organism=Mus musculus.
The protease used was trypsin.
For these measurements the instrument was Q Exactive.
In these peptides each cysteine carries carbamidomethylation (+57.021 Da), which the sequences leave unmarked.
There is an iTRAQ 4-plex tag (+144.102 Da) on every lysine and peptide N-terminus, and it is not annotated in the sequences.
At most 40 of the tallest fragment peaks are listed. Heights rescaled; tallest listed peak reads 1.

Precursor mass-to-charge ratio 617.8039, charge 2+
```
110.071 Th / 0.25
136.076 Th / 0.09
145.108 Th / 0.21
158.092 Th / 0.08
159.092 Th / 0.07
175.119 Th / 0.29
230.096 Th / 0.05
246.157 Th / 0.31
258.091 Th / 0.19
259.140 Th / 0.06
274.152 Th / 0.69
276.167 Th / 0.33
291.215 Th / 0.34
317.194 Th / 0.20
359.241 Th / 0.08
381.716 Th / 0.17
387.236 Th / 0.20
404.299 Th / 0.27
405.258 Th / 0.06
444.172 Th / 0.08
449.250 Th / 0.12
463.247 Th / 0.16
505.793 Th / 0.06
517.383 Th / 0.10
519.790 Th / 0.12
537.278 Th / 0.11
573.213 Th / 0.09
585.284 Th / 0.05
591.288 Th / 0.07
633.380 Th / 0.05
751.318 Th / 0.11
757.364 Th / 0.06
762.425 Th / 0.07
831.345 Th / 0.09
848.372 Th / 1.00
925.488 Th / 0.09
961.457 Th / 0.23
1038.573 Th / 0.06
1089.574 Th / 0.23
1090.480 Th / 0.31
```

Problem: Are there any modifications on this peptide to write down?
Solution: No modifications to list.

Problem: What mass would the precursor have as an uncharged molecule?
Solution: Subtract 1.00728 from the m/z and multiply the result by 2: 1233.593 Da.

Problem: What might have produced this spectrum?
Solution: EIPCWETR (confidence 99%)

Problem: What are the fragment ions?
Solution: 145.108 whole tag; 158.092 y1-NH3; 159.092 imm(W); 175.119 y1; 230.096 internal-PC-CO; 246.157 a1; 258.091 internal-PC; 259.140 y2-NH3; 274.152 b1; 276.167 y2; 359.241 a2; 387.236 b2; 444.172 internal-PCW; 573.213 internal-PCWE; 591.288 y4; 751.318 y5; 831.345 y6-NH3; 848.372 y6; 961.457 y7